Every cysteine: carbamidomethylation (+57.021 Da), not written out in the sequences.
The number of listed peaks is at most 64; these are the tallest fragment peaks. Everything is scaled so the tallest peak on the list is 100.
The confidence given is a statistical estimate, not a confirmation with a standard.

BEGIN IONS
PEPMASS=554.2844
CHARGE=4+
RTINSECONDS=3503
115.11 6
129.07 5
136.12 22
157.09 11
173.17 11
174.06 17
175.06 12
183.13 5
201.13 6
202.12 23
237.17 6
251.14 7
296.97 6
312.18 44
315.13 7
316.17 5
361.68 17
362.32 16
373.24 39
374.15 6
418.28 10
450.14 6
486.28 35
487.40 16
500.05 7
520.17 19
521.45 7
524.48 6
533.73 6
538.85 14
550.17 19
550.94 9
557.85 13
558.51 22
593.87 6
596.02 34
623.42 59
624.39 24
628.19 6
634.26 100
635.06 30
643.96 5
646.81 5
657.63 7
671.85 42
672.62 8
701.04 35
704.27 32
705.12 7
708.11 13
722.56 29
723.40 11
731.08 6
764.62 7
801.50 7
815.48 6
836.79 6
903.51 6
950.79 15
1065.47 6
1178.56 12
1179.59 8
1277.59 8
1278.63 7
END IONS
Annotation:
| m/z | ion |
|---|---|
| 634.26 | y16+++ |
| 623.42 | y5 |
| 312.18 | y5++ |
| 671.85 | y17+++ |
| 373.24 | y3 |
| 486.28 | y4 |
| 701.04 | y12++ |
| 596.02 | y15+++ |
| 722.56 | y6 |
| 624.39 | y5 isotope |
| 202.12 | b2 |
| 136.12 | Y immonium |
| 558.51 | b10++ |
| 174.06 | a2 |
| 487.40 | y4 isotope |
| 950.79 | y16++ |
| 157.09 | y1-H2O |
| 723.40 | y6 isotope |
| 418.28 | y7++ |
| 500.05 | y8++ |
| 315.13 | b3 |
| 374.15 | y3 isotope |
Candidate peptides: {"NSIDIDREGDTYIVHLPTR": "85%"}
Error: +0.4 ppm | Bonds covered: 11 of 18 | Measured neutral mass: 2213.108 Da | Order not fixed by the main ion series: N1-S2, I5-R7, E8-D10, P17-R19

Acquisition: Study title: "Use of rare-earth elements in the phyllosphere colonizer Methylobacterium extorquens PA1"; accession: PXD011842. Sample from Methylorubrum extorquens PA1. The sample: strain: PA1; material: bacterial cells. Digested with trypsin. Peptides were fragmented with HCD and the spectra were recorded on Orbitrap Fusion. Fragments were measured at unit resolution, so match them within 0.5 m/z.